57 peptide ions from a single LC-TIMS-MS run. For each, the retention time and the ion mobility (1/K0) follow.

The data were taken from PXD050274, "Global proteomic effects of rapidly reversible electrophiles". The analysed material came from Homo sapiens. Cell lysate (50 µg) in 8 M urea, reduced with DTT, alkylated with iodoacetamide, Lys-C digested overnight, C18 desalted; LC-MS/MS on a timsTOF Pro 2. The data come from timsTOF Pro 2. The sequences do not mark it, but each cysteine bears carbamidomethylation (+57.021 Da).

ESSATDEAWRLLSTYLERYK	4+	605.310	48.6	0.843
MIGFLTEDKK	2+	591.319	29.0	0.927
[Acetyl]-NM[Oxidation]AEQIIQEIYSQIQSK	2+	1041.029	42.8	1.176
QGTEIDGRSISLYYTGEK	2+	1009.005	30.8	1.161
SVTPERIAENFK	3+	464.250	27.5	0.776
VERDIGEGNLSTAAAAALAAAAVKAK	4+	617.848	38.2	0.946
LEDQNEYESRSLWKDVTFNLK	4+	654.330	37.3	0.915
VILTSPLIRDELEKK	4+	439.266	31.5	0.760
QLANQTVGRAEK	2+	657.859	15.2	0.944
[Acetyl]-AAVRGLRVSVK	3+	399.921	26.0	0.712
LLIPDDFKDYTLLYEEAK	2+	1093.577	44.8	1.255
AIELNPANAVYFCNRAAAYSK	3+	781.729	35.4	0.935
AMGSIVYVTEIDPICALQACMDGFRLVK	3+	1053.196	53.5	1.107
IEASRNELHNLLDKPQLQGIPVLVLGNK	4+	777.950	40.3	1.025
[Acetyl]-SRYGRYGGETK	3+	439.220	15.8	0.752
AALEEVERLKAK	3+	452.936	23.4	0.759
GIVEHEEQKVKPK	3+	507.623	15.7	0.772
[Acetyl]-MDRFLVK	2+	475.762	34.7	0.820
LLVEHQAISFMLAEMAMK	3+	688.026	47.3	0.967
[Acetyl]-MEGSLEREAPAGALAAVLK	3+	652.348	44.0	0.960
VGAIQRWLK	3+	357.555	28.0	0.705
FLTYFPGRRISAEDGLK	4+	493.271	31.2	0.884
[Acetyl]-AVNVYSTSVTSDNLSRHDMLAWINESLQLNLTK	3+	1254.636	51.6	1.263
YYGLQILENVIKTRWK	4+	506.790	45.9	0.783
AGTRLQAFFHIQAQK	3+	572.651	30.3	0.852
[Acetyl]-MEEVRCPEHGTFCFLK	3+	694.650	35.7	0.895
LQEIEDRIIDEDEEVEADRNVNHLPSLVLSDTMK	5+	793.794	39.8	0.980
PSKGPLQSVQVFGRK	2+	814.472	25.9	1.065
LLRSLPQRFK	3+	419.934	22.8	0.758
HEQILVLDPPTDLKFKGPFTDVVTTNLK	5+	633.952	41.4	0.971
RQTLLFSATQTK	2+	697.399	25.9	1.005
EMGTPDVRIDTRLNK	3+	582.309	25.9	0.850
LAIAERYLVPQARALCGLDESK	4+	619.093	35.6	0.931
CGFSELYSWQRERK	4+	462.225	29.2	0.735
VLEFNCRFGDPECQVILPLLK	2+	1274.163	45.4	1.271
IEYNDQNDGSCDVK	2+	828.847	18.9	1.013
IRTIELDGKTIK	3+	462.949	24.0	0.771
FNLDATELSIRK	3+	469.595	31.8	0.776
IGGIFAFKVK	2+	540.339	34.2	0.915
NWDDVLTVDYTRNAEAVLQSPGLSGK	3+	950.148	44.2	1.122
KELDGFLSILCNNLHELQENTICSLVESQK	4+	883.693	55.4	1.044
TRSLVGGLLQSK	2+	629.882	28.8	0.965
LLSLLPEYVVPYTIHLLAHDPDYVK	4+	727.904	53.1	0.948
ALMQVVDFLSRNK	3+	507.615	40.3	0.788
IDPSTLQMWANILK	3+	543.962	50.7	0.839
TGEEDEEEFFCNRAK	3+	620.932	26.4	0.882
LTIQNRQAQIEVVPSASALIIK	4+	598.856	37.7	0.880
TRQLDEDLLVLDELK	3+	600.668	40.5	0.869
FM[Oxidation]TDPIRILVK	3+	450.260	34.2	0.775
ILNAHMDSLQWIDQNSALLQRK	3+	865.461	37.9	1.063
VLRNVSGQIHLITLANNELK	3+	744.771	34.0	0.942
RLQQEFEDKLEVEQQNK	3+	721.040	25.4	0.931
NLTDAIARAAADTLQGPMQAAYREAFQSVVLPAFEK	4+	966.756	56.6	1.130
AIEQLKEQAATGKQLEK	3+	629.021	20.6	0.921
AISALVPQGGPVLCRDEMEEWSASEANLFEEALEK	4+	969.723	50.3	1.122
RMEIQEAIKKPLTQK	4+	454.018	22.9	0.802
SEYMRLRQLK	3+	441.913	21.4	0.744